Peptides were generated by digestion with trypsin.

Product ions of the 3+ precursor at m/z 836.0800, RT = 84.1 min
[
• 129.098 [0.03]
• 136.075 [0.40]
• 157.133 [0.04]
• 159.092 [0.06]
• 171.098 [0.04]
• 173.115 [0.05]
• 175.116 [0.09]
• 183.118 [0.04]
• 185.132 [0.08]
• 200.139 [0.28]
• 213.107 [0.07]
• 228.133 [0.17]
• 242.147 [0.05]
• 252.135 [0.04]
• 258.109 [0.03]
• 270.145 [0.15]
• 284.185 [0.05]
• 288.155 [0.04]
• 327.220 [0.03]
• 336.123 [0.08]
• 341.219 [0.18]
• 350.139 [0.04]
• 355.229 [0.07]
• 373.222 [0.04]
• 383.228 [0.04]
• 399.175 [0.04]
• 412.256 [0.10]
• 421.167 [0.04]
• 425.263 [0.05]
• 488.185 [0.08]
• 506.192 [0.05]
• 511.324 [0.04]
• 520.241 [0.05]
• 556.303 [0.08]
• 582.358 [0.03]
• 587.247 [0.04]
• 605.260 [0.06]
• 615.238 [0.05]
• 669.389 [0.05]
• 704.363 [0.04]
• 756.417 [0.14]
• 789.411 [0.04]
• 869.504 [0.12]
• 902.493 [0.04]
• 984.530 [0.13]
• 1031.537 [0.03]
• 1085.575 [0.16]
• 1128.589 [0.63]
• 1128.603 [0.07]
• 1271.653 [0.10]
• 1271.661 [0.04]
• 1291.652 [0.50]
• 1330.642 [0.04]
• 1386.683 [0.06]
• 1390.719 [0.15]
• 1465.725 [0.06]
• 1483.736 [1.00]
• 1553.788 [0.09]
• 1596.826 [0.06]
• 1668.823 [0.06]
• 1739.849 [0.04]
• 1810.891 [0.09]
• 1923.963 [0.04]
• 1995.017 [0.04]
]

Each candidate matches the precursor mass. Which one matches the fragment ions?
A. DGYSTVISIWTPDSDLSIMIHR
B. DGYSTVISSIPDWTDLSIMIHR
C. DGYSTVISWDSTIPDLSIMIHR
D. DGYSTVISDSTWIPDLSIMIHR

Answer: B, DGYSTVISSIPDWTDLSIMIHR.

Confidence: 0.99
Fragment matches: Y immonium at 136.08 | W immonium at 159.09 | y1 at 175.12 | y4-NH3 2+ at 270.15 | internal-STV at 288.16 | b3 at 336.12 | y3 at 425.26 | b5-H2O at 506.19 | y4 at 556.30 | b6-H2O at 605.26 | internal-PDWTD at 615.24 | y5 at 669.39 | y6 at 756.42 | y7 at 869.50 | y8 at 984.53 | y9 at 1085.58 | y10 at 1271.65 | y11 at 1386.68 | y12-H2O at 1465.73 | y12 at 1483.74 | y13 at 1596.83
Further peaks fit a co-eluting peptide: NLLAVAIAADYVYPEIEELKDR [z=3] - b2 at 228.13 | b3 at 341.22 | b4 at 412.26 | b5 at 511.32 | b6 at 582.36 | y6 at 789.41 | y7 at 902.49 | y8 at 1031.54 | y9 at 1128.59 | y10 at 1291.65 | y11 at 1390.72 | y12 at 1553.79 | y14 at 1739.85 | y15 at 1810.89 | y16 at 1923.96 | y17 at 1995.02